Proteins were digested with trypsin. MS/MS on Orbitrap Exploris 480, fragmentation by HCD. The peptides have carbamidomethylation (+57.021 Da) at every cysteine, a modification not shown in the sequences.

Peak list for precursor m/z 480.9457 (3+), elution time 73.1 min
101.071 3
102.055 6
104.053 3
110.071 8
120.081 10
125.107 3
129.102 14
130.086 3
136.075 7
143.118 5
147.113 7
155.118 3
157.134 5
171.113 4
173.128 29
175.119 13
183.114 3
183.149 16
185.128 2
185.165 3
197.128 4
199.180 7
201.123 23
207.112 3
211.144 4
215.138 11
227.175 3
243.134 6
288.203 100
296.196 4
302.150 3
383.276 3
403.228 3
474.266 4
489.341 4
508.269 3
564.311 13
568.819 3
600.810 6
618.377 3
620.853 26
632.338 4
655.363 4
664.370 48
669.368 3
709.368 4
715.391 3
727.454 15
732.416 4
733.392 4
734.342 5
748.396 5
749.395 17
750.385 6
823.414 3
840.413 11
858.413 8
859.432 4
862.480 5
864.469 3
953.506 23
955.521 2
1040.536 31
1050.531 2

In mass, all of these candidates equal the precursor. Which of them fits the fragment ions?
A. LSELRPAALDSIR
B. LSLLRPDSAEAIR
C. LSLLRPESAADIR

Candidate C.

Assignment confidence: very high
Fragment annotation:
102.055,imm(E)
173.128,a2
175.119,y1
183.114,b2-18
199.180,internal LL-28
201.123,b2
227.175,internal LL
288.203,y2
296.196,b3-18
383.276,internal LLR
403.228,y3
474.266,y4
564.311,y10^2
620.853,y11^2
632.338,y6
655.363,y12-18^2
664.370,y12^2
840.413,y8-18